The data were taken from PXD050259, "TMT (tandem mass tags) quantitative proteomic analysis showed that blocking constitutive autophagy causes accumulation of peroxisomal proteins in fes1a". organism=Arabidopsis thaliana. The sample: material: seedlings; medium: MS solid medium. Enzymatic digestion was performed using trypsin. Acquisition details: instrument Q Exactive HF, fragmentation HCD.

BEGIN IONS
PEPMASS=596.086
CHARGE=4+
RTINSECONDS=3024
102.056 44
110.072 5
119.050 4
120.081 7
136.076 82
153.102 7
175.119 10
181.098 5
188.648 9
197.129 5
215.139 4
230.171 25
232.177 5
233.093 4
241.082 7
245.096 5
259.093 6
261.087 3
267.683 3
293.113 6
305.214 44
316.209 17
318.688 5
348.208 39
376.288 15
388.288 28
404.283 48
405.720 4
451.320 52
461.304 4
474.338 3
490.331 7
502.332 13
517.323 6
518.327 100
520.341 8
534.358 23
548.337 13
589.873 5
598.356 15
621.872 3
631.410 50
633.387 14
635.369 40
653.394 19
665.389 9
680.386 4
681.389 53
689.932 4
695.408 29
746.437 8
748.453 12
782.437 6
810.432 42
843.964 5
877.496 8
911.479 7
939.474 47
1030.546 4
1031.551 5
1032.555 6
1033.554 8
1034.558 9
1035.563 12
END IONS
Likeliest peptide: [TMTpro]-VNYEEISK[TMTpro]DPM[Oxidation]K[TMTpro] - very high, 99%
Modified residues: a TMTpro tag on the N-terminus, a TMTpro tag on K8, oxidation on M11 and a TMTpro tag on K12
Formula: C87[13C]21H176N18[15N]6O32S
Monoisotopic mass: 2380.3130 Da
Share of listed intensity explained: 84%
Bonds covered: 11 of 11
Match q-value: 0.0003
Measured neutral mass: 2380.315 Da
Residues the ladder does not order: none
Interpreted peaks: immonium E (102.056), immonium Y (136.076), internal EE-H2O (241.082), internal PM[Oxidation] (245.096), internal EE (259.093), internal YE (293.113), tag ion (305.214), y3-CH4SO++ (316.209), y3++ (348.208), a1 (376.288), b1 (404.283), y4++ (405.720), y1 (451.320), a2 (490.331), internal SK[TMTpro]-H2O (502.332), b2 (518.327), internal SK[TMTpro] (520.341), y2-CH4SO (534.358), internal K[TMTpro]D (548.337), y5-CH4SO++ (589.873), y2 (598.356), y5++ (621.872), y3-CH4SO (631.410), y6-CH4SO++ (633.387), internal SK[TMTpro]D (635.369), a3 (653.394), y6++ (665.389), b3 (681.389), y3 (695.408), y4-CH4SO (746.437), internal ISK[TMTpro]D (748.453), a4 (782.437), b4 (810.432), b9++ (843.964), a5 (911.479), b5 (939.474), b6-H2O (1034.558), b6-H2O isotope (1035.563)